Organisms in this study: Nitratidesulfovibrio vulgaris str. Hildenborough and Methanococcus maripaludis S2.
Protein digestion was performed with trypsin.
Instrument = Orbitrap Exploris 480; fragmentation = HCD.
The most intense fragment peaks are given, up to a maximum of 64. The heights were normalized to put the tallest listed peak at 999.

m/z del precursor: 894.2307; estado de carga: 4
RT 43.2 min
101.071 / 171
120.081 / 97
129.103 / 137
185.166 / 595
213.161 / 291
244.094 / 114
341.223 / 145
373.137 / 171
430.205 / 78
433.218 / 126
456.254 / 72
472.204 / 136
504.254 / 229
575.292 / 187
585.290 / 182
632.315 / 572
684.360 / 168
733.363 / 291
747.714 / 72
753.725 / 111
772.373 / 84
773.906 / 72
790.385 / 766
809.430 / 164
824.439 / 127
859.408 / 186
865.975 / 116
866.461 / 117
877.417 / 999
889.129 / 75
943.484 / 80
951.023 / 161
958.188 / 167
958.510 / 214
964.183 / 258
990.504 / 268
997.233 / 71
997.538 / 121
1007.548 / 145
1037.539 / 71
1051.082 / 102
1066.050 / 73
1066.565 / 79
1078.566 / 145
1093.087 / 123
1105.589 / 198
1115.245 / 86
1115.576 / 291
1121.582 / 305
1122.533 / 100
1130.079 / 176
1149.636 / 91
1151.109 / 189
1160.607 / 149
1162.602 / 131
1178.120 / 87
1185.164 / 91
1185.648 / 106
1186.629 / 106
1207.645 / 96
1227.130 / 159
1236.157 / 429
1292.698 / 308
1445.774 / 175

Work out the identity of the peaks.
y4: 433.218
y5: 504.254
y6: 575.292
y7: 632.315
y8: 733.363
y9: 790.385
y10: 877.417
y11: 990.504
y13: 1160.607
y23 2+: 1093.087
y24 2+: 1149.636
y25 2+: 1185.164
y30 2+: 1445.774
y30 3+: 964.183
y33 3+: 1078.566
b2: 213.161
b3: 341.223
b4: 456.254
b5: 585.290
b6: 684.360
b21 2+: 1115.576
b22 2+: 1151.109
b23 2+: 1207.645
b24 2+: 1236.157
b24 3+: 824.439
b25 2+: 1292.698
y9-H2O: 772.373
y10-H2O: 859.408
y10-H2O 2+: 430.205
a2: 185.166
internal-QD: 244.094
internal-QDE: 373.137
internal-VQDE: 472.204
imm. Q: 101.071

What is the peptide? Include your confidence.
#1 LVQDEVPADTHALSAENRIVAAIGLLSGTGAANSGR 98%

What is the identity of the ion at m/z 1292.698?
m/z 1292.698, ion b25 2+, the first 25 residues (LVQDEVPADTHALSAENRIVAAIGL), charge 2+.

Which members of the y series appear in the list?
y4, y5, y6, y7, y8, y9, y10, y11, y13, y23, y24, y25, y30 and y33.

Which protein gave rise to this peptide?
Aldehyde:ferredoxin oxidoreductase, tungsten-containing (aor, Q72CV4, Nitratidesulfovibrio vulgaris), residues 34 to 69.